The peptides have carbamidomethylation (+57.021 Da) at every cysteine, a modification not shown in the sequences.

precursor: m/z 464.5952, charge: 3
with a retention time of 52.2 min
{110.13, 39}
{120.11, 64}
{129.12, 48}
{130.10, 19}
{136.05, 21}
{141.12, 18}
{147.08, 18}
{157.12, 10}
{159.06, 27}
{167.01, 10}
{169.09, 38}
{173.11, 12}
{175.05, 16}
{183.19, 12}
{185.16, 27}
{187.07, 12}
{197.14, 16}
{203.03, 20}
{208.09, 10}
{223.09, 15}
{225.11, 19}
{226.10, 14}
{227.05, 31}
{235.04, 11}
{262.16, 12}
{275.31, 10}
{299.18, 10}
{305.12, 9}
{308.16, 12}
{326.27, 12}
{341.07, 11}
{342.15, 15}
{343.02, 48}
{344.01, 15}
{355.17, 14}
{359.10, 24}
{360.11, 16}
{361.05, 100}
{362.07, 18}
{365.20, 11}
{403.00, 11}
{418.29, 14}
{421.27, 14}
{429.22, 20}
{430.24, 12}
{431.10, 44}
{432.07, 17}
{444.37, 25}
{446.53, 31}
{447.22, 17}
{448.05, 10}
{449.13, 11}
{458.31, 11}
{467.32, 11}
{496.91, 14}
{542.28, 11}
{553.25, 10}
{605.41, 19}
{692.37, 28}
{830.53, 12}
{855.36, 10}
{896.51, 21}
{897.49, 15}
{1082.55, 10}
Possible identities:
  LPVSVGFSGCLKK (0.99)
Modifications: only the fixed ones | Molecular formula: C63H106N16O17S | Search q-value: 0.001 | Observed mass: 1390.764 Da | Stretches of unproven order: L1-V3, S4-V5, G9-L11
Annotation: imm. F at 120.11; y1-H2O at 129.12; y6 at 692.37; y8 at 896.51; y5 at 605.41; y1 at 147.08; y8 isotope at 897.49; a2 at 183.19; y8++ at 449.13; y10++ at 542.28; y10 at 1082.55; b6 at 553.25; y2 at 275.31

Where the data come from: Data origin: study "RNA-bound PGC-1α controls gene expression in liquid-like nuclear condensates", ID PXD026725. Biological source: Mus musculus. Digestion was done with trypsin. Fragment m/z values are accurate only to about 0.5.